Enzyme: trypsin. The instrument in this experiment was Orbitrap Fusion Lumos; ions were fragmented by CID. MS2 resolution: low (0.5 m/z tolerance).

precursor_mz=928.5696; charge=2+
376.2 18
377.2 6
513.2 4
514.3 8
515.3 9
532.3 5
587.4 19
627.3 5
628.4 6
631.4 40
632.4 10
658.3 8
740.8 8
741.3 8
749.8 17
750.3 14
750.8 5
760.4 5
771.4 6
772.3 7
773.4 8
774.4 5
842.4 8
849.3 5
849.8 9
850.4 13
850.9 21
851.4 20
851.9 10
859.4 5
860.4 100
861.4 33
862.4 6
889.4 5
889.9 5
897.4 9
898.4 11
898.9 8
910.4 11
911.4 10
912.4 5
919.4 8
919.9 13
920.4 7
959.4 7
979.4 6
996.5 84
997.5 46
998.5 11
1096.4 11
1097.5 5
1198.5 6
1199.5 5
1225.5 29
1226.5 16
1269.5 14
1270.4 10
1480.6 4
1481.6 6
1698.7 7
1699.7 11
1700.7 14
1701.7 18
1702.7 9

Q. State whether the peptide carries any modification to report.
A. Reportable modification: yes; a TMT 6/10/11-plex tag on the N-terminus, a TMT 6/10/11-plex tag on K1 and a TMT 6/10/11-plex tag on K10.

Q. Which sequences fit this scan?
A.
  (+229.16)-K(+229.16)ASDVHEVRK(+229.16) | 0.99

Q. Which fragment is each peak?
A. y1 = 376.2 | y2 = 532.3 | y3 = 631.4 | y4 = 760.4 | y5 = 897.4 | y6 = 996.5 | y8 = 1198.5 | y9 = 1269.5 | b1 = 587.4 | b2 = 658.3 | b4 = 860.4 | b5 = 959.4 | b6 = 1096.4 | b7 = 1225.5 | b9^2 = 740.8 | y2-H2O = 514.3 | y2-NH3 = 515.3 | y6-NH3 = 979.4 | b4-H2O = 842.4 | precursor-H2O^2 = 919.4 | y1 iso1 = 377.2 | y3 iso1 = 632.4 | b4 iso1 = 861.4 | y6 iso1 = 997.5 | b6 iso1 = 1097.5 | y8 iso1 = 1199.5 | b7 iso1 = 1226.5 | y9 iso1 = 1270.4

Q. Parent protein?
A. Pyruvate kinase PKM (PKM, P14618, Homo sapiens), residues 247 to 256 (shared; other genes: 2).

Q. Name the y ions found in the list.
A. y1, y2, y3, y4, y5, y6, y8 and y9.